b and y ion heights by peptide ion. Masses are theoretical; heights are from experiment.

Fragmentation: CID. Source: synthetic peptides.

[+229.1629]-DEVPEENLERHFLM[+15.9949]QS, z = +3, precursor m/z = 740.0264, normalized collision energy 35
234.108:2 (y2),345.197:6 (b1),381.144:8 (y3),467.732:4 (y7++),474.240:6 (b2),
494.228:4 (y4),573.308:21 (b3),588.795:2 (y9++),641.296:25 (y5),645.817:6 (y10++),
710.338:17 (y11++),720.862:21 (b10++),778.355:6 (y6),789.391:58 (b11++),799.404:15 (b5),
823.386:4 (y13++),862.926:73 (b12++),872.920:4 (y14++),919.468:100 (b13++),928.446:15 (b6),
934.456:6 (y7),937.441:2 (y15++),992.985:52 (b14++),1042.489:6 (b7),1063.499:4 (y8),
1284.616:6 (b9)

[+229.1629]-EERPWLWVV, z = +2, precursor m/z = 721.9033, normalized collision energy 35
359.213:6 (b1),464.248:4 (b5++),488.255:6 (b2),520.790:13 (b6++),542.801:3 (y8++),
613.830:91 (b7++),644.357:9 (b3),663.364:100 (b8++),799.450:3 (y6),927.489:2 (b5),
955.551:5 (y7),1040.573:8 (b6),1084.594:8 (y8),1226.652:8 (b7)

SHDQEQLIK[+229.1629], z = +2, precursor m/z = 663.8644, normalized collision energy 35
225.098:21 (b2),340.125:9 (b3),376.276:100 (y1),419.688:3 (b7++),468.184:9 (b4),
476.230:3 (b8++),489.360:61 (y2),597.226:58 (b5),602.444:45 (y3),620.348:33 (y8++),
725.285:27 (b6),730.502:24 (y4),838.369:42 (b7),859.545:24 (y5),951.453:70 (b8),
987.604:21 (y6),1102.631:55 (y7)

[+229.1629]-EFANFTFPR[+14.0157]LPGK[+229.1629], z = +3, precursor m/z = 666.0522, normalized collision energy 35
265.679:7 (y3++),322.221:2 (y4++),359.213:18 (b1),376.276:13 (y1),433.297:9 (y2),
455.805:7 (y6++),506.281:11 (b2),529.340:8 (y7++),530.350:100 (y3),577.318:12 (b3),
579.863:4 (y8++),643.434:29 (y4),653.398:9 (y9++),677.361:19 (b9++),691.361:17 (b4),
710.419:14 (y10++),733.903:7 (b10++),745.938:24 (y11++),782.430:2 (b11++),810.940:7 (b12++),
819.472:72 (y12++),838.430:12 (b5),910.604:10 (y6),939.477:18 (b6),1057.672:2 (y7),
1086.546:23 (b7),1158.720:2 (y8),1183.599:2 (b8),1305.788:1 (y9),1466.799:1 (b10)

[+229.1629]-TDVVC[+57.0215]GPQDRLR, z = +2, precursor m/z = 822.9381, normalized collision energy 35
288.203:16 (y2),331.218:8 (b1),421.236:3 (y7++),444.304:52 (y3),446.245:91 (b2),
501.251:3 (y8++),545.313:34 (b3),559.331:3 (y4),600.319:100 (y10++),644.382:42 (b4),
657.833:30 (y11++),679.340:14 (b10++),735.882:31 (b11++),784.442:22 (y6),804.412:58 (b5),
841.464:8 (y7),861.434:13 (b6),1001.495:4 (y8),1086.545:6 (b8),1100.563:6 (y9),
1199.631:22 (y10),1201.572:95 (b9),1314.658:3 (y11),1357.673:4 (b10),1470.757:13 (b11)

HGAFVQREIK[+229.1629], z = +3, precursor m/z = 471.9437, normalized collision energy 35
195.088:13 (b2),266.125:5 (b3),376.276:15 (y1),387.755:3 (y4++),398.714:7 (b7++),
413.193:5 (b4),451.785:15 (y5++),463.236:17 (b8++),489.360:7 (y2),501.319:12 (y6++),
512.262:5 (b5),519.778:6 (b9++),574.853:38 (y7++),610.372:43 (y8++),618.402:5 (y3),
638.882:100 (y9++)

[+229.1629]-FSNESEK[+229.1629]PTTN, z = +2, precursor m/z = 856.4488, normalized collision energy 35
377.239:9 (b1),395.237:1 (y5++),432.209:4 (y4),464.271:4 (b2),503.274:1 (y7++),
578.314:5 (b3),624.817:2 (y9++),640.848:100 (b7++),668.333:2 (y10++),689.374:6 (b8++),
707.356:21 (b4),739.898:28 (b9++),789.467:18 (y5),790.422:54 (b10++),794.388:10 (b5),
918.509:4 (y6),923.431:28 (b6),1005.541:13 (y7),1134.584:2 (y8),1248.627:4 (y9),
1280.689:13 (b7),1335.659:9 (y10)

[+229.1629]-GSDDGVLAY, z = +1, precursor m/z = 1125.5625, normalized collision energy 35
374.224:2 (b2),489.251:23 (b3),604.278:71 (b4),661.299:16 (b5),760.367:57 (b6),
873.452:74 (b7),944.489:100 (b8)

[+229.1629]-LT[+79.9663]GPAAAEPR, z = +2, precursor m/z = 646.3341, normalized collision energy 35
272.172:46 (y2),343.254:6 (b1),401.214:2 (y3),472.251:4 (y4),524.268:18 (b2),
543.289:5 (y5),581.290:4 (b3),614.326:72 (y6),711.378:8 (y7),749.380:3 (b5),
768.400:100 (y8),820.417:4 (b6),891.454:5 (b7),1020.496:35 (b8),1117.549:3 (b9)

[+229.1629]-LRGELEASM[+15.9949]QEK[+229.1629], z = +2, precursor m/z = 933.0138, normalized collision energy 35
343.254:7 (b1),376.276:100 (y1),499.355:36 (b2),505.318:21 (y2),556.377:7 (b3),
616.829:7 (b9++),633.377:19 (y3),683.840:5 (y10++),685.419:69 (b4),745.380:21 (b11++),
761.890:10 (y11++),780.412:10 (y4),798.503:62 (b5),867.444:21 (y5),927.546:17 (b6),
938.481:7 (y6),998.583:26 (b7),1067.524:19 (y7),1085.615:12 (b8),1180.608:33 (y8),
1232.651:12 (b9),1309.651:2 (y9),1360.709:10 (b10),1366.672:19 (y10),1489.752:60 (b11)

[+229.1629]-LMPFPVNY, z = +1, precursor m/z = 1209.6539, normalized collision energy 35
343.254:7 (b1),474.295:60 (b2),492.245:31 (y4),571.348:11 (b3),639.314:7 (y5),
718.416:100 (b4),736.366:59 (y6),815.469:2 (b5),867.407:38 (y7),914.537:54 (b6),
1028.580:90 (b7)

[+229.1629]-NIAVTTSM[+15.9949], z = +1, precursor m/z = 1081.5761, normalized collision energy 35
344.213:14 (b1),457.297:32 (b2),528.334:56 (b3),554.249:1 (y5),625.286:1 (y6),
627.403:100 (b4),728.450:62 (b5),738.370:2 (y7),829.498:50 (b6),916.530:78 (b7)

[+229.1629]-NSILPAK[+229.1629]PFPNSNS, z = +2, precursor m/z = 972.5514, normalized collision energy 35
344.213:10 (b1),431.245:27 (b2),518.221:28 (y5),544.329:63 (b3),591.884:25 (b7++),
640.411:13 (b8++),644.348:3 (y10++),657.413:97 (b4),665.289:2 (y6),700.890:6 (y11++),
713.945:44 (b9++),754.466:9 (b5),762.342:28 (y7),800.948:1 (y13++),819.493:32 (b11++),
825.503:16 (b6),863.009:14 (b12++),920.030:61 (b13++),1119.600:14 (y8),1182.761:62 (b7),
1190.637:4 (y9),1279.814:3 (b8),1287.689:100 (y10),1400.774:26 (y11),1426.882:16 (b9),
1513.858:4 (y12),1600.890:2 (y13)

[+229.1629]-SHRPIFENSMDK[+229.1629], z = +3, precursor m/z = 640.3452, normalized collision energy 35
305.685:3 (b3++),317.202:20 (b1),354.211:1 (b4++),376.276:62 (y1),410.753:5 (b5++),
454.261:7 (b2),476.734:3 (y6++),484.287:9 (b6++),491.303:17 (y2),548.809:24 (b7++),
550.268:6 (y7++),605.830:18 (b8++),606.810:15 (y8++),610.362:27 (b3),622.343:37 (y3),
649.346:8 (b9++),655.337:3 (y9++),707.415:5 (b4),709.375:18 (y4),714.866:8 (b10++),
733.387:7 (y10++),772.380:100 (b11++),801.917:13 (y11++),820.499:3 (b5),823.418:26 (y5),
952.461:6 (y6),967.568:1 (b6),1096.610:3 (b7),1099.529:4 (y7),1309.666:4 (y9),
1543.752:1 (b11)